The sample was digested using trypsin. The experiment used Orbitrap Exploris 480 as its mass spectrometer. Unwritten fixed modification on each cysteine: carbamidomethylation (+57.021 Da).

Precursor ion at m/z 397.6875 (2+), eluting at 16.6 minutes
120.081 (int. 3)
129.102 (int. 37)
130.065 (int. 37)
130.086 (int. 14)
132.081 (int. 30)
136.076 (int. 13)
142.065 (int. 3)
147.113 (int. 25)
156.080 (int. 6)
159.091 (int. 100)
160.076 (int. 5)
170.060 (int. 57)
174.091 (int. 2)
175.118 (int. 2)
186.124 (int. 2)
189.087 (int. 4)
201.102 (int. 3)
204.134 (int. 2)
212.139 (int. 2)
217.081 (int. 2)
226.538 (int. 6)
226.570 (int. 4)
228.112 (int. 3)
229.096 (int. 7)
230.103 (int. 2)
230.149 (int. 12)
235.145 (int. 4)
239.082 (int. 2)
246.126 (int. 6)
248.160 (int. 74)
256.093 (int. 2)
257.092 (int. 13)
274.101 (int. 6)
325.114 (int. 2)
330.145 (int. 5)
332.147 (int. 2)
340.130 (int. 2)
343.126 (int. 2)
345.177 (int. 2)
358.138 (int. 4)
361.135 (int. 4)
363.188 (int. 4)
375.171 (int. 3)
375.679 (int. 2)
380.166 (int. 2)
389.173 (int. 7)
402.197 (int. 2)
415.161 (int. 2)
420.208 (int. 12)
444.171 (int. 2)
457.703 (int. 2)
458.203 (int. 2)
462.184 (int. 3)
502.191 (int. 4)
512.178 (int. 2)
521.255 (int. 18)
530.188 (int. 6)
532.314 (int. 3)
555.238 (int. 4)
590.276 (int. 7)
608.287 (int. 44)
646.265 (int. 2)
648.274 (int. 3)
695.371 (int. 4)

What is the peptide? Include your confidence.
1. WSTGDTK, probability 99%

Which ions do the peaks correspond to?
y1-H2O at 129.102; y1-NH3 at 130.086; y1 at 147.113; immonium W at 159.091; int(ST) at 189.087; int(DT) at 217.081; y2-H2O at 230.149; a2 at 246.126; y2 at 248.160; int(TGD-H2O) at 256.093; int(TGD) at 274.101; y3-H2O at 345.177; int(STGD) at 361.135; y3 at 363.188; prec-NH3^2+ at 389.173; y4-H2O at 402.197; y4 at 420.208; y5 at 521.255; y6-H2O at 590.276; y6 at 608.287

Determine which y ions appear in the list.
y1, y2, y3, y4, y5 and y6.

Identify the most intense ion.
Ion immonium W is the peak at m/z 159.091: the immonium ion of tryptophan.